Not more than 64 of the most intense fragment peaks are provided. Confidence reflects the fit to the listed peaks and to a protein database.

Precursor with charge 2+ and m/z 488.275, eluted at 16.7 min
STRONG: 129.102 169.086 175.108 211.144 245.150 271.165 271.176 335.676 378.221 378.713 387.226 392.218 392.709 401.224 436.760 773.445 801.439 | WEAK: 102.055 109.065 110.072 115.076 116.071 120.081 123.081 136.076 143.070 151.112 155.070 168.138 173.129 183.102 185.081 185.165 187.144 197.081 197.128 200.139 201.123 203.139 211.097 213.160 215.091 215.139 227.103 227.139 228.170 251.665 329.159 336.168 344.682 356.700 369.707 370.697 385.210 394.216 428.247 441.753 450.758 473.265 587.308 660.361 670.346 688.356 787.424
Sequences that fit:
* RKGMNTLVG [85%]
Calculated mass: 974.5331 Da | Explained intensity: 32% | Measured neutral mass: 974.535 Da
What each peak is: {"175.108": "y2", "335.676": "b6-H2O++", "336.168": "b6-NH3++", "344.682": "b6++", "392.218": "b7-H2O++", "392.709": "b7-NH3++", "401.224": "b7++", "441.753": "b8-H2O++", "450.758": "b8++", "473.265": "b4", "587.308": "b5", "660.361": "a6", "670.346": "b6-H2O", "688.356": "b6", "773.445": "a7", "801.439": "b7"}

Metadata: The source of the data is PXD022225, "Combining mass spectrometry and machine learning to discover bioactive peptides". The sample material stems from Mus musculus. Experimental condition: material: brain; strain: C57BL/KS; genotype: Lepr db/+; health: lean control; time: age 15 weeks. Note that the peptides were measured with no protease digestion. Note that fragmentation was by HCD.